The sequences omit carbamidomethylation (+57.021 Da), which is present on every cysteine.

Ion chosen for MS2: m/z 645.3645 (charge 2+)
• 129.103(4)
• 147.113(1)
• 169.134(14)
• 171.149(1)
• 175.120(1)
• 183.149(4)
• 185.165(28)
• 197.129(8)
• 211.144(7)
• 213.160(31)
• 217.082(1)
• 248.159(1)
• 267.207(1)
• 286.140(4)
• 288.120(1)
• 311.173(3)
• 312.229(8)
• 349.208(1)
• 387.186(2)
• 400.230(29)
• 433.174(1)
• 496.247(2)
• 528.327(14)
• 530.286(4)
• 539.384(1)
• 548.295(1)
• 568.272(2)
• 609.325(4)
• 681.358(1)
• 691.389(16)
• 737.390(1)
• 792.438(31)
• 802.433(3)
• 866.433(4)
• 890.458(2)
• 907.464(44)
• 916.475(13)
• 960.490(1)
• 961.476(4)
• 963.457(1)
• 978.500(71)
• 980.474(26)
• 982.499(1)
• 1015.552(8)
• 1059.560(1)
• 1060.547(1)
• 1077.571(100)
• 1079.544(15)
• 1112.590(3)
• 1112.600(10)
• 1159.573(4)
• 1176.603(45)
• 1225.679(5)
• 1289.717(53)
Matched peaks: 175.120 y1; 400.230 y4; 528.327 y5; 691.389 y6; 792.438 y7; 907.464 y8; 978.500 y9; 1077.571 y10; 213.160 b2; 312.229 b3; 960.490 y9-H2O; 961.476 y9-NH3; 1059.560 y10-H2O; 1060.547 y10-NH3; 530.286 y10-H2O++; 185.165 a2; 1289.717 precursor; 217.082 DT internal; 286.140 VAD internal; 288.120 ADT internal; 387.186 VADT internal
ID: LVVADTYKPAGR, probability 0.99
Mods: none | Precursor error: +0.4 ppm | Share of listed intensity explained: 69% | Bonds covered: 8 of 11 | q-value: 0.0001 | Taxon: Trichoplusia ni | Observed mass: 1288.714 Da

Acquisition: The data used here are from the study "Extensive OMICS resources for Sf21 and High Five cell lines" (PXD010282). Organisms in this study: Spodoptera frugiperda and Trichoplusia ni. Sample details: strain: High Five; material: cells; extract: tryptic peptides, high pH reversed-phase prefractionated; method: MaxQuant Andromeda peak list, HCD FTMS. Digest: trypsin. The peak lists were processed by MaxQuant, which moves fragments of known charge to their 1+ m/z.